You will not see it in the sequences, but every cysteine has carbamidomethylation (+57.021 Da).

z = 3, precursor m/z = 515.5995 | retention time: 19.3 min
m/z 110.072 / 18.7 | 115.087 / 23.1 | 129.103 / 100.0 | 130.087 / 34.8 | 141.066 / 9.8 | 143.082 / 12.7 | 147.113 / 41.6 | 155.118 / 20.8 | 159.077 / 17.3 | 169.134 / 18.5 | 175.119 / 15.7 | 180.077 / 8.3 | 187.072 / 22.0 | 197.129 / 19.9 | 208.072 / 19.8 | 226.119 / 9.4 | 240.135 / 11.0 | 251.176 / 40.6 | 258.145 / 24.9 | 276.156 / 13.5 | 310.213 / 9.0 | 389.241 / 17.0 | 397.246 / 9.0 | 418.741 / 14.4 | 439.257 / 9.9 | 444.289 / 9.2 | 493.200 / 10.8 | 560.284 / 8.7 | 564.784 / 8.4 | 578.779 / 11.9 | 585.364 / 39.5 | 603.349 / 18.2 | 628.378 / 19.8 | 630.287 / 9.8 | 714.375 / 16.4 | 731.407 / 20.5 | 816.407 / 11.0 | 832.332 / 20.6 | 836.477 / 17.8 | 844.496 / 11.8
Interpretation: (+26.02)-LKECCDKPVLEK
Match confidence: strong
Precursor mass error: +1.8 ppm | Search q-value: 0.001 | Neutral mass: 1543.777 Da | Order not fixed by the main ion series: L1-E3, C4-D6, P8-V9
What each peak is:
129.103 → y(1)-H2O
130.087 → y(1)-NH3
147.113 → y(1)
251.176 → b(2)-NH3
258.145 → y(2)-H2O
276.156 → y(2)
310.213 → PVL internal
389.241 → y(3)
397.246 → b(3)
439.257 → PVLE internal
578.779 → b(9)^2+
585.364 → y(5)
630.287 → y(10)-H2O^2+
832.332 → b(6)

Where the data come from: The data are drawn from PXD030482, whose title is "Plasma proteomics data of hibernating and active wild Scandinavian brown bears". Species of origin: Ursus arctos arctos. Sample details: material: blood plasma (EDTA); extract: 50K MWCO filter permeate. Digestion was done with trypsin. The measurements used Q Exactive HF as the mass spectrometer and HCD for fragmentation.